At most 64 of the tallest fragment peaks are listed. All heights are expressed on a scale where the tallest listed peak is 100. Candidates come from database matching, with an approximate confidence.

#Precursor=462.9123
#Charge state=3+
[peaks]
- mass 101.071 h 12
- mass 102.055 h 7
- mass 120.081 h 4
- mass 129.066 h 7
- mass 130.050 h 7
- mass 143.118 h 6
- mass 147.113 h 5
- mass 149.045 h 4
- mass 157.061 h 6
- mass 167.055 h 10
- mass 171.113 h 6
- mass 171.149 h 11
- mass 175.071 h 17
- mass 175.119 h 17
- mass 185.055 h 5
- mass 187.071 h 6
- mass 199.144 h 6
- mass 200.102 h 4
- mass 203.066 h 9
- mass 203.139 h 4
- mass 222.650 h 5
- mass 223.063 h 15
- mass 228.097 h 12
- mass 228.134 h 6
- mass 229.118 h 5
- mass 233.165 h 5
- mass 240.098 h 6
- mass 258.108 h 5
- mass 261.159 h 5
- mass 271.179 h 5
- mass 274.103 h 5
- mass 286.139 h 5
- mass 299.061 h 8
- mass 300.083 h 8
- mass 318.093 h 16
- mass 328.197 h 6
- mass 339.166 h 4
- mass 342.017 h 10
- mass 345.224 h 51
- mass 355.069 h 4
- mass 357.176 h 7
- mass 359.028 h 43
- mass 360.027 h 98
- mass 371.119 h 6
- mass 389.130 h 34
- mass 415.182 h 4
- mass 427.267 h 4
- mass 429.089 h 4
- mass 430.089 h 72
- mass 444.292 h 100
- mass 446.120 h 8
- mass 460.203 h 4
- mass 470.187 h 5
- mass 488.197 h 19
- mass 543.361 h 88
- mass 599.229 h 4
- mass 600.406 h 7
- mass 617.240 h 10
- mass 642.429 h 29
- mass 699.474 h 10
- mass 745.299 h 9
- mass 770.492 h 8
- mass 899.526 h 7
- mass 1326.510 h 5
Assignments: y1 (175.119), y3 (345.224), y4 (444.292), y4^2 (222.650), y5 (543.361), y6 (642.429), y7 (770.492), y8 (899.526), b2 (203.066), b3 (318.093), b4 (389.130), b5 (488.197), b6 (617.240), b7 (745.299), y2-NH3 (271.179), y3-NH3 (328.197), y4-NH3 (427.267), b2-H2O (185.055), b3-H2O (300.083), b4-H2O (371.119), b5-H2O (470.187), b6-H2O (599.229), a2 (175.071), a5 (460.203), internal AV-CO (143.118), internal AV (171.113), internal VV-CO (171.149), internal DA (187.071), internal VV (199.144), internal QV (228.134), internal VE (229.118), internal EQ-H2O (240.098), internal EQ (258.108), internal SDA (274.103), internal DAV (286.139), internal VEQ-H2O (339.166), internal VEQ (357.176), internal DAVE (415.182), imm Q (101.071), imm E (102.055)
Candidates, best first: {"DSDAVEQVVVGLR": "high"}
Modifications: none
Chemical formula: C58H99N17O22
Calculated monoisotopic mass: 1385.7151 Da
Precursor error: +0.0 ppm
Share of listed intensity explained: 61%
Backbone bonds with an ion: 10 of 12
Protein's organism: Candidatus Nitrosocaldus
Stretches of unproven order: D1-S2, G11-L12

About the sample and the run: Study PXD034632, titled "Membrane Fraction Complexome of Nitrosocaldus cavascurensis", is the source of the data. The sample comes from Candidatus Nitrosocaldus cavascurensis. The sample: material: cell membrane fraction; medium: freshwater medium with 1 mM ammonium chloride and 1 mM pyruvate; setting: bioreactor batch culture at 68 °C, pH 7.0; extract: n-dodecyl-beta-D-maltoside solubilized membrane proteins, blue-native PAGE gel bands. The proteins had been digested by trypsin. Source instrument: Q Exactive HF. Multiply charged fragments may be listed at their singly charged m/z, since the data were charge-deconvoluted.